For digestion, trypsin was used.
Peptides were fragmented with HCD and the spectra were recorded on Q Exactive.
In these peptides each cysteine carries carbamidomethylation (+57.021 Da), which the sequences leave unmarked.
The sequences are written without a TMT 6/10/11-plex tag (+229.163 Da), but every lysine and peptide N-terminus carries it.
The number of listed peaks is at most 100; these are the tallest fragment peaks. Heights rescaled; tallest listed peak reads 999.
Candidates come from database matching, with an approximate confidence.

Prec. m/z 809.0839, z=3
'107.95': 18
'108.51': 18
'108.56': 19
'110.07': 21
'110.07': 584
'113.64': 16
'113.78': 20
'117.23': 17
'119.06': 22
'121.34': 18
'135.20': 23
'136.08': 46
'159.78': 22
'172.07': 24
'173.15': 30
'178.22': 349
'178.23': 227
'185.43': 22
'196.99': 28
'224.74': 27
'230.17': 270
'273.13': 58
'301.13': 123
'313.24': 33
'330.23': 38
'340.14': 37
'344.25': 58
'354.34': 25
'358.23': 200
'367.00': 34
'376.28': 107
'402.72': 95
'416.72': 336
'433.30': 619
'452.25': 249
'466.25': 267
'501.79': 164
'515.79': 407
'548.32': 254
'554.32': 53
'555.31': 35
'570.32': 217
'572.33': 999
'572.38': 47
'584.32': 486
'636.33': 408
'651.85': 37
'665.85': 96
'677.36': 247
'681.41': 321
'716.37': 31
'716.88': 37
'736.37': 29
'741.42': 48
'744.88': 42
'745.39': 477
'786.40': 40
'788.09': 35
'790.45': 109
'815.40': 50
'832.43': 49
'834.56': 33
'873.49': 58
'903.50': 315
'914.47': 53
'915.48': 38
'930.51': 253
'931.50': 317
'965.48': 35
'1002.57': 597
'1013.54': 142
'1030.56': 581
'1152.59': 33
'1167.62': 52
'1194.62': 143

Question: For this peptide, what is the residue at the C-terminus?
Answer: Lysine, written K.

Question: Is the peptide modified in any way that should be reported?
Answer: Yes, it bears oxidation on M12.

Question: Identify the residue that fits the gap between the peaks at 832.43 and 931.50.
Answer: Gap: 99.07 | Match: valine (V) | Residue mass: 99.07

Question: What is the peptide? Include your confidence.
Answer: RGQTCVVHYTGM(ox)LEDGK
Estimated confidence: high

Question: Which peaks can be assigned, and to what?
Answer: y1 +K 376.28, y2 +G 433.30, y3 +D 548.32, y4 +E 677.36, y5 +L 790.45, b5 832.43, b5^2 416.72, b6 +V 931.50, b6^2 466.25, b7 +V 1030.56, b7^2 515.79, b8 +H 1167.62, b8^2 584.32, b9^2 +Y 665.85, b10^2 +T 716.37, b11^2 +G 744.88, y6-CH4SO 873.49, y7-CH4SO 930.51, y9-CH4SO 1194.62, b3-NH3 554.32, b5-NH3 815.40, b6-NH3 914.47, b7-NH3 1013.54, b11-NH3^2 736.37, a6 903.50, a7 1002.57, internal HY-CO 273.13, internal HY 301.13, H immonium 110.07, Y immonium 136.08, tag ion 230.17